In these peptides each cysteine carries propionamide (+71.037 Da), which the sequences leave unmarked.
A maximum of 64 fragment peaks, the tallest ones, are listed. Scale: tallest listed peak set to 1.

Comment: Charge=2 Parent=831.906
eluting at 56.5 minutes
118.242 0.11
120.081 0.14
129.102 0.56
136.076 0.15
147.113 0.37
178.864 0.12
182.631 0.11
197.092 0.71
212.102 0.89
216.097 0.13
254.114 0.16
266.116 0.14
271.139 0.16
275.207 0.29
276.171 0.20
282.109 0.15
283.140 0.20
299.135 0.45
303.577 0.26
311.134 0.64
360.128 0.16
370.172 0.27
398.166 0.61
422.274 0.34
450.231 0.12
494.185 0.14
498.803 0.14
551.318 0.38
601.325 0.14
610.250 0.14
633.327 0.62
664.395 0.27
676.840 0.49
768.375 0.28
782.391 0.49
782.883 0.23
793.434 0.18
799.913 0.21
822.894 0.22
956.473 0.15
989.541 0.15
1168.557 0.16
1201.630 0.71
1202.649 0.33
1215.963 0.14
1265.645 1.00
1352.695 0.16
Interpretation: [+27.9949]-APNSPDM[+15.9949]LEIEFKK
How sure: good
Modified residues: formylation on the N-terminus and oxidation on M7
Formula: C73H115N17O25S
Intensity explained: 69%
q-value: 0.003
Protein match: Argininosuccinate synthase (ASS1, P14568)
Protein positions: 216-229
Peak annotations: 147.11: y_1+ +K, 275.21: y_2+ +K, 422.27: y_3+ +F, 551.32: y_4+ +E, 664.40: y_5+ +I, 793.43: y_6+ +E, 1265.65: y_10+, 633.33: y_10++, 1352.70: y_11+ +S, 676.84: y_11++, 782.39: y_13++ +PN, 197.09: b_2+ +[+27.9949]-AP, 311.13: b_3+ +N, 398.17: b_4+ +S, 610.25: b_6+ +PD, 129.10: y_1-H2O+, 601.33: y_10-CH4SO++, 283.14: a_3+, 370.17: a_4+, 822.89: precursor-H2O++, 212.10: internal PN, 276.17: internal FK, 299.14: internal PNS, 120.08: Imm-F

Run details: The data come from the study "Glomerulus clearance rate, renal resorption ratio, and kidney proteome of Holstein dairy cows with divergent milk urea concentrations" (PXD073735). Derived from Bos taurus. Sample conditions: strain: German Holstein; material: kidney cortex and medulla; medium: total mixed ration, 15% crude protein. Proteins were subjected to digestion with trypsin. Spectrometer: Q Exactive HF.